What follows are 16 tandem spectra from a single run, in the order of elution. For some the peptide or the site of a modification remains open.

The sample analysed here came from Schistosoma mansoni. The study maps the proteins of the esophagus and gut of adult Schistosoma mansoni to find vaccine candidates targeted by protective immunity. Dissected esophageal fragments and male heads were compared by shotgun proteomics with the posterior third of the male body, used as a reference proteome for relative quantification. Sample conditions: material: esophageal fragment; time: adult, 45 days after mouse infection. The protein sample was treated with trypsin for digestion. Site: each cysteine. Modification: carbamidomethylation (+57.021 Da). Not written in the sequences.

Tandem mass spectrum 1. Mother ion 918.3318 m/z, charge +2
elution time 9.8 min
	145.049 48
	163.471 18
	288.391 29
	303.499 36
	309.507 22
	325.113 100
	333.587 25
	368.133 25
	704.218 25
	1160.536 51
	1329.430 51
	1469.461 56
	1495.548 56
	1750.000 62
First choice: no reliable match

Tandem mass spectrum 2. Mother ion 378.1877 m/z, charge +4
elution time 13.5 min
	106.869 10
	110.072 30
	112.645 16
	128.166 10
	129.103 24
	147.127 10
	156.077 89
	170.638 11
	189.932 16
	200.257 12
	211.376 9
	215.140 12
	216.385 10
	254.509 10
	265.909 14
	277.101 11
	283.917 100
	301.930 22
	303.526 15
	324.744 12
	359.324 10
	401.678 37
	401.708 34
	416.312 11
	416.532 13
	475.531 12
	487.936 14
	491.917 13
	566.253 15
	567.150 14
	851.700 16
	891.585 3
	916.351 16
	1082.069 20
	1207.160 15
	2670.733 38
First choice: no peptide assigned

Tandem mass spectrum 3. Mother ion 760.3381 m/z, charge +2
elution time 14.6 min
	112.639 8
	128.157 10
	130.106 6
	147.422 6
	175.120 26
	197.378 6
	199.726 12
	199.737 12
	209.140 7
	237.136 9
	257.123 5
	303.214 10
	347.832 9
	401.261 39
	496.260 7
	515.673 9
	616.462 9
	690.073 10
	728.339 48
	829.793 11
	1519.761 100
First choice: no peptide assigned

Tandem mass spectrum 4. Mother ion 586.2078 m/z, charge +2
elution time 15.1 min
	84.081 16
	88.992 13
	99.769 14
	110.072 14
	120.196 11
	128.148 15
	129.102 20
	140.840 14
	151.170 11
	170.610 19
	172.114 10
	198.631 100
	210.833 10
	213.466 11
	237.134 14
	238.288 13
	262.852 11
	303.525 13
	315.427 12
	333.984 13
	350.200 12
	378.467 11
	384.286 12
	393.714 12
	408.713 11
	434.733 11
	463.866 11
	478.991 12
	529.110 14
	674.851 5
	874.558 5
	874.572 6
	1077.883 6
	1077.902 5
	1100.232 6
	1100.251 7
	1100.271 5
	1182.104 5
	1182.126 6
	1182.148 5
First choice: not identified

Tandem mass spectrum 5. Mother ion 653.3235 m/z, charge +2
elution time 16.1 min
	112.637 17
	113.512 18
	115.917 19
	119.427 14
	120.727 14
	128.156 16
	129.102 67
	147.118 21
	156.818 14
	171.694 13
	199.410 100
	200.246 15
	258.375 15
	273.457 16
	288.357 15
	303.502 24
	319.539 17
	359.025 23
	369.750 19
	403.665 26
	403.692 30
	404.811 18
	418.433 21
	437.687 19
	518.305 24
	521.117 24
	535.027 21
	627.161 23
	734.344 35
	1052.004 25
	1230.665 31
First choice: KSDQINTSAGER (low, 60%)
Identified fragments:
	112.637 17 [?]
	113.512 18 [?]
	115.917 19 [?]
	119.427 14 [?]
	120.727 14 [?]
	128.156 16 [?]
	129.102 67 [?]
	147.118 21 [?]
	156.818 14 [?]
	171.694 13 [?]
	199.410 100 [?]
	200.246 15 [?]
	258.375 15 [?]
	273.457 16 [?]
	288.357 15 [?]
	303.502 24 [?]
	319.539 17 [?]
	359.025 23 [?]
	369.750 19 [?]
	403.665 26 [?]
	403.692 30 [?]
	404.811 18 [?]
	418.433 21 [?]
	437.687 19 [?]
	518.305 24 [?]
	521.117 24 [?]
	535.027 21 [?]
	627.161 23 [?]
	734.344 35 [y7]
	1052.004 25 [?]
	1230.665 31 [?]

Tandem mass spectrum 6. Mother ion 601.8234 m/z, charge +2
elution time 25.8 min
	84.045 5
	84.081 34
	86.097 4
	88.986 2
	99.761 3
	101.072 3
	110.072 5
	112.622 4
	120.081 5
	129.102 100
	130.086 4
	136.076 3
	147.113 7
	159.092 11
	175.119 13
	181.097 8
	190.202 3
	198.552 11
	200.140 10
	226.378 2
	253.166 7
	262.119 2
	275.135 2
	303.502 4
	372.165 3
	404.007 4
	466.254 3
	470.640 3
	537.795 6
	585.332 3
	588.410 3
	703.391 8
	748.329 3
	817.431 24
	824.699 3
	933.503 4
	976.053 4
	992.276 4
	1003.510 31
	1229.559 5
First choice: AKWNAWNGKK (moderate, 80%)
Identified fragments:
	84.045 5 [?]
	84.081 34 [imm. K-17]
	86.097 4 [?]
	88.986 2 [?]
	99.761 3 [?]
	101.072 3 [?]
	110.072 5 [?]
	112.622 4 [?]
	120.081 5 [?]
	129.102 100 [y1-18]
	130.086 4 [y1-17]
	136.076 3 [?]
	147.113 7 [y1]
	159.092 11 [imm. W]
	175.119 13 [?]
	181.097 8 [?]
	190.202 3 [?]
	198.552 11 [?]
	200.140 10 [b2]
	226.378 2 [?]
	253.166 7 [?]
	262.119 2 [?]
	275.135 2 [?]
	303.502 4 [?]
	372.165 3 [WNA internal]
	404.007 4 [?]
	466.254 3 [?]
	470.640 3 [?]
	537.795 6 [?]
	585.332 3 [?]
	588.410 3 [?]
	703.391 8 [y6]
	748.329 3 [?]
	817.431 24 [y7]
	824.699 3 [?]
	933.503 4 [?]
	976.053 4 [?]
	992.276 4 [?]
	1003.510 31 [y8]
	1229.559 5 [?]

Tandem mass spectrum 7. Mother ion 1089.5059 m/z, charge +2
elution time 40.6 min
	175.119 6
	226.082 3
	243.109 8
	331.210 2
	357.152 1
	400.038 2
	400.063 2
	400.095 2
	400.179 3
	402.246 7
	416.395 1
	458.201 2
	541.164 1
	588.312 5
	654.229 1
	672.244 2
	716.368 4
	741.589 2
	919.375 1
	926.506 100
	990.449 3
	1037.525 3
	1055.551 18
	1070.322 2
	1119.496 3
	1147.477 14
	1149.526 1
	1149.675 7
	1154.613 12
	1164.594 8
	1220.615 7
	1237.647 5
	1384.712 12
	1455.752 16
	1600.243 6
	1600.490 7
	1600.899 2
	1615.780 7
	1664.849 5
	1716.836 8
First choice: not identified

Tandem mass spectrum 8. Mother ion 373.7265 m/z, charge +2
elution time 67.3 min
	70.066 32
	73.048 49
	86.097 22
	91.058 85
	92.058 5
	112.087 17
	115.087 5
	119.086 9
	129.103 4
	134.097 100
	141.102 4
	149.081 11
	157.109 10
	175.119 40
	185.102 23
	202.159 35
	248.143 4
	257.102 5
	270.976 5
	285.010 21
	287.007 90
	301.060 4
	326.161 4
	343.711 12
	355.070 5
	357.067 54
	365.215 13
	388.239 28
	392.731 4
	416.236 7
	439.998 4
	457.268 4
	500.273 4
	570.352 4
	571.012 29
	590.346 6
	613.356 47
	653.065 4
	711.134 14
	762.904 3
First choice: unidentified

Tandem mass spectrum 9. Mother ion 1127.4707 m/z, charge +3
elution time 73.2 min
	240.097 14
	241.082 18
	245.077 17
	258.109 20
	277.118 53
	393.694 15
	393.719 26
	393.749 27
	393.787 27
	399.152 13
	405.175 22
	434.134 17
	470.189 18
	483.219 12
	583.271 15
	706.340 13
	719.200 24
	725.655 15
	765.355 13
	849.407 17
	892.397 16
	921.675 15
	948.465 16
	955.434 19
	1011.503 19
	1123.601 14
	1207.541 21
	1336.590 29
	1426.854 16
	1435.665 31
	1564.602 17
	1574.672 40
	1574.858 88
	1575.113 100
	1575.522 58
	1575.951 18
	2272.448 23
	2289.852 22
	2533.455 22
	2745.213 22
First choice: EDTAALEKDYAEVGCDTIMLDEDDEEQEF (low, 60%)
Identified fragments:
	240.097 14 [?]
	241.082 18 [?]
	245.077 17 [b2]
	258.109 20 [?]
	277.118 53 [y2-18]
	393.694 15 [?]
	393.719 26 [?]
	393.749 27 [?]
	393.787 27 [?]
	399.152 13 [b4-18]
	405.175 22 [y3-18]
	434.134 17 [GCDT internal]
	470.189 18 [b5-18]
	483.219 12 [?]
	583.271 15 [b6-18]
	706.340 13 [?]
	719.200 24 [?]
	725.655 15 [?]
	765.355 13 [?]
	849.407 17 [?]
	892.397 16 [?]
	921.675 15 [?]
	948.465 16 [?]
	955.434 19 [b9-18]
	1011.503 19 [?]
	1123.601 14 [?]
	1207.541 21 [b11]
	1336.590 29 [b12]
	1426.854 16 [?]
	1435.665 31 [b13]
	1564.602 17 [?]
	1574.672 40 [?]
	1574.858 88 [?]
	1575.113 100 [?]
	1575.522 58 [?]
	1575.951 18 [?]
	2272.448 23 [?]
	2289.852 22 [?]
	2533.455 22 [?]
	2745.213 22 [?]

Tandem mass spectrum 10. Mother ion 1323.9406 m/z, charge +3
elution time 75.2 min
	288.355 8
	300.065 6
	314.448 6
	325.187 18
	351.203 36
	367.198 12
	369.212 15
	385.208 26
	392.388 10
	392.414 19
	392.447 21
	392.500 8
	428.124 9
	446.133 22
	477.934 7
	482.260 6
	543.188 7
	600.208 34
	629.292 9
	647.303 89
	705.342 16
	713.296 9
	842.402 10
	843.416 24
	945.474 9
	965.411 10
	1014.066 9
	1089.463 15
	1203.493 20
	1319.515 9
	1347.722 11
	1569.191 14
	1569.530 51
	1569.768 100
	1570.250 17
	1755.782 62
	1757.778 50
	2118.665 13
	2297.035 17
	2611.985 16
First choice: none found

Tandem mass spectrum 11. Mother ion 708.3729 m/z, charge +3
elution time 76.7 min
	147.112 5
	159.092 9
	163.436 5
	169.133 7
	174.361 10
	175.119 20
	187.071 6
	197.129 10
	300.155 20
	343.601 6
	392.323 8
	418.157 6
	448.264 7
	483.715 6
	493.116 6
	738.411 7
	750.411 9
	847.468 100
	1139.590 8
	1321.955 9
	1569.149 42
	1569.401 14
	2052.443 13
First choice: LADVLEPVFYEPGEYIIR (high, 90%)
Calculated monoisotopic mass: 2122.0987 Da | Error: -0.8 ppm | Organism: Schistosoma mansoni | Residues the ladder does not order: L1-D3, V4-P7, V8-F9, Y10-E11, G13-I17
Identified fragments:
	147.112 5 [?]
	159.092 9 [?]
	163.436 5 [?]
	169.133 7 [PV-28 internal]
	174.361 10 [?]
	175.119 20 [y1]
	187.071 6 [AD internal]
	197.129 10 [PV internal]
	300.155 20 [b3]
	343.601 6 [?]
	392.323 8 [?]
	418.157 6 [?]
	448.264 7 [?]
	483.715 6 [?]
	493.116 6 [?]
	738.411 7 [b7]
	750.411 9 [y6]
	847.468 100 [y7]
	1139.590 8 [y9]
	1321.955 9 [?]
	1569.149 42 [?]
	1569.401 14 [?]
	2052.443 13 [?]

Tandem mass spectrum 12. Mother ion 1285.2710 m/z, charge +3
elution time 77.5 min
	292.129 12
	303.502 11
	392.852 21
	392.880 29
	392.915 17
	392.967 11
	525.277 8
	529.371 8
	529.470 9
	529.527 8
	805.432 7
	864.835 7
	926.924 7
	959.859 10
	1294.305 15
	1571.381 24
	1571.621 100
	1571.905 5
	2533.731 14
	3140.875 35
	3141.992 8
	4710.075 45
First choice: unknown

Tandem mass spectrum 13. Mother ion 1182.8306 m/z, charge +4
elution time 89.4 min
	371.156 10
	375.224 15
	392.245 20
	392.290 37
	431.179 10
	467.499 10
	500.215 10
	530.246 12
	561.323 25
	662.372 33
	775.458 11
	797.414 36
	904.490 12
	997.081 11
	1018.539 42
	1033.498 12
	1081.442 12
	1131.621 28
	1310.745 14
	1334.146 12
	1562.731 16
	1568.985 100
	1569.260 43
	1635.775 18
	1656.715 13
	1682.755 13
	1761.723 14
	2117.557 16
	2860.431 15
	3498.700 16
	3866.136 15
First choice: unidentified

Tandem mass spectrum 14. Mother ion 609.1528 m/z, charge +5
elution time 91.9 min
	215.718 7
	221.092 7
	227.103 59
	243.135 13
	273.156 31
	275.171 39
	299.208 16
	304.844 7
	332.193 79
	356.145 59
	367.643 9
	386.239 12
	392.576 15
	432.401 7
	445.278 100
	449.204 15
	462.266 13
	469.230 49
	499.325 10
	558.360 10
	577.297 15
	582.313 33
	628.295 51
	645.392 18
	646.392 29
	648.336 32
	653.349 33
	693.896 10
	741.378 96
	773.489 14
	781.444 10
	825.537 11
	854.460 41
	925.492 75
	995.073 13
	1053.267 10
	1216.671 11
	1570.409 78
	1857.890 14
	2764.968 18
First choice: no peptide assigned

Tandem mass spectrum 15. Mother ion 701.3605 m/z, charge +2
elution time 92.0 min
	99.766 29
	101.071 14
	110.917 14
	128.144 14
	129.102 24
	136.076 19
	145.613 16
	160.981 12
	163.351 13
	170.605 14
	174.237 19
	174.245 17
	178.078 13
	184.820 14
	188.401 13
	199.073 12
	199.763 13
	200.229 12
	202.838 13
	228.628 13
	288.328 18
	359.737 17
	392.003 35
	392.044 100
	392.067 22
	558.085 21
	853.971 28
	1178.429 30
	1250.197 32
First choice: unidentified

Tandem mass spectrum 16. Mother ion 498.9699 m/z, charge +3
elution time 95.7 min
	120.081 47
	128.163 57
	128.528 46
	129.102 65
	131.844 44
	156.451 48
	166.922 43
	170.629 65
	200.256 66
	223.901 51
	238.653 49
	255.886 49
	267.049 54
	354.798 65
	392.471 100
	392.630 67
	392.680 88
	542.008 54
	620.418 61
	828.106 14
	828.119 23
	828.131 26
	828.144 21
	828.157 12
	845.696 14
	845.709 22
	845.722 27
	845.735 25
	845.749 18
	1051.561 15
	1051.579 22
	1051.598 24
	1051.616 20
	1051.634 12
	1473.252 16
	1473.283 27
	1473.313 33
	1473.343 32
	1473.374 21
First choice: unknown